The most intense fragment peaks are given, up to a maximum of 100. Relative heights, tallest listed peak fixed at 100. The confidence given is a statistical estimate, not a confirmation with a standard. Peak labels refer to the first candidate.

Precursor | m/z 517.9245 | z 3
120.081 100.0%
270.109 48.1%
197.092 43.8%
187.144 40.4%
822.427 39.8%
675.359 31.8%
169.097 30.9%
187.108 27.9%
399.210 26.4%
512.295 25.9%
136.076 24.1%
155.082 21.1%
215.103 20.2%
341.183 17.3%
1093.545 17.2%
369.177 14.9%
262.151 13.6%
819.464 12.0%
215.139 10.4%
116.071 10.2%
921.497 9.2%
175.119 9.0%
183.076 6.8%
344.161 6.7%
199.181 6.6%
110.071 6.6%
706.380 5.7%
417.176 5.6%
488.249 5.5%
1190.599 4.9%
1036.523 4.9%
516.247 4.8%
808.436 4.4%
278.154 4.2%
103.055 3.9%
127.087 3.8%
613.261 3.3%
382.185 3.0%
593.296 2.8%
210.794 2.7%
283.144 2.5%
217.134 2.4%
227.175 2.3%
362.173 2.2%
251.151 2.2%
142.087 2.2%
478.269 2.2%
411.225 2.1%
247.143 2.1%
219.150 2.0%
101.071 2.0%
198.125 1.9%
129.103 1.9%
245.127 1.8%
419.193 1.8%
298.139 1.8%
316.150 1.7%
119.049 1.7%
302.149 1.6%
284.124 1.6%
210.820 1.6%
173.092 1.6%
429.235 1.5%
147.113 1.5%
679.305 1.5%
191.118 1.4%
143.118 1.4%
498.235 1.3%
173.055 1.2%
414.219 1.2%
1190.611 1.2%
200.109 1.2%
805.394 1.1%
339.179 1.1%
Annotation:
110.071	H immonium
116.071	a1
120.081	F immonium
127.087	int PG-CO
136.076	Y immonium
155.082	int PG
173.055	int GD
175.119	y1
187.108	a2
197.092	b2-H2O
200.109	y3²⁺
215.103	b2
219.150	int VF-CO
245.127	y2-NH3
247.143	int VF
251.151	int LH
262.151	y2
270.109	int PGD
302.149	int FPG
344.161	b3-H2O
362.173	b3
369.177	int PGDV
382.185	y3-NH3
399.210	y3
417.176	int FPGD
419.193	int GDVF
488.249	a5
498.235	b5-H2O
512.295	y4
516.247	b5
613.261	b6-H2O
675.359	y5
805.394	y6-NH3
822.427	y6
921.497	y7
1036.523	y8
1093.545	y9
1190.599	y10
Leading candidate: E(me)AFPGDVFYLHSR [90%]
Mods: methylation on E1
Molecular formula: C73H102N18O20
Calculated monoisotopic mass: 1550.7518 Da
Intensity explained: 75%
Protein match: ATP synthase subunit alpha (atpA, P37808)
Neutral mass: 1550.752 Da
Order taken from the database: E1-A2

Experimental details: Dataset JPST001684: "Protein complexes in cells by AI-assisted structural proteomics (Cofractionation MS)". Species of origin: Bacillus subtilis subsp. subtilis str. 168. Sample details: strain: 168. Enzyme: trypsin. The spectra were recorded on Q Exactive.